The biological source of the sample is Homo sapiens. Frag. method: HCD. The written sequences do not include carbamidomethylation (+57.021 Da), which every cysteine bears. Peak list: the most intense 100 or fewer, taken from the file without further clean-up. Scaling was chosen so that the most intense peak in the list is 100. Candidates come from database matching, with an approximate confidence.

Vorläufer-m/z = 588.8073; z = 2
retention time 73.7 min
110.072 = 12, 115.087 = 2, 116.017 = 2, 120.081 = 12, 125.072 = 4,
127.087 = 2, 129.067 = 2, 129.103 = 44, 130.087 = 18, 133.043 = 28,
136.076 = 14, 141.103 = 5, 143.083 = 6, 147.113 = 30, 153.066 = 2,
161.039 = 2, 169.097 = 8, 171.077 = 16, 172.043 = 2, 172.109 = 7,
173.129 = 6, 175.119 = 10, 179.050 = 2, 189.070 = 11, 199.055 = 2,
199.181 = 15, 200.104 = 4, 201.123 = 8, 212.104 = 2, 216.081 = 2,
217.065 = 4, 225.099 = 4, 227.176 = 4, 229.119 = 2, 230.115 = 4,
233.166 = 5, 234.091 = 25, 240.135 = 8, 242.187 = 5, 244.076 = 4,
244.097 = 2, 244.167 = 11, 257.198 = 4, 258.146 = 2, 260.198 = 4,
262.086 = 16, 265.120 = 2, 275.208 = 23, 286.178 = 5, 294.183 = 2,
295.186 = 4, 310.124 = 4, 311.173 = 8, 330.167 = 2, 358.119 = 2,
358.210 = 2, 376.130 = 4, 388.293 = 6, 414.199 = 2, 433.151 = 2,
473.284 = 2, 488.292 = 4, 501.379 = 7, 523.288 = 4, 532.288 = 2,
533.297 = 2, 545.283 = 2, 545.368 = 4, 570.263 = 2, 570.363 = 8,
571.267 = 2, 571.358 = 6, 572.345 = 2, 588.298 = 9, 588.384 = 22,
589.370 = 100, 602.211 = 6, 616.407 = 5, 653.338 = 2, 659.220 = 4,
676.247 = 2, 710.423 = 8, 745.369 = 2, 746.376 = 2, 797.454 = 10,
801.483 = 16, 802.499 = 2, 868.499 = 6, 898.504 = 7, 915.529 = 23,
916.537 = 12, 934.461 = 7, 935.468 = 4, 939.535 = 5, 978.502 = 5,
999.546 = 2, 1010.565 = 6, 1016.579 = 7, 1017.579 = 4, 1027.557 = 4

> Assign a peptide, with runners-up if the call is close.
CTNGQDLIKK
Confidence: firm

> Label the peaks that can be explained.
129.103 y1-H2O, 130.087 y1-NH3, 133.043 a1, 147.113 y1, 234.091 a2, 244.076 b2-H2O, 257.198 y2-H2O, 262.086 b2, 275.208 y2, 358.119 b3-H2O, 376.130 b3, 388.293 y3, 414.199 internal GQDL, 433.151 b4, 501.379 y4, 616.407 y5, 801.483 y7, 898.504 y8-NH3, 915.529 y8, 916.537 y8 13C, 999.546 y9-NH3, 1016.579 y9, 1017.579 y9 13C

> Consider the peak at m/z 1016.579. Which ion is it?
m/z 1016.579 = y9; the last 9 residues (TNGQDLIKK), charge 1+.

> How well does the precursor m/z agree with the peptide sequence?
theoretical_mz=588.8057; error=+2.7 ppm.

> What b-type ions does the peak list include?
b2, b3 and b4.

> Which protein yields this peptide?
Spectrin alpha chain, non-erythrocytic 1 (SPTAN1, Q13813), residues 1930 to 1939.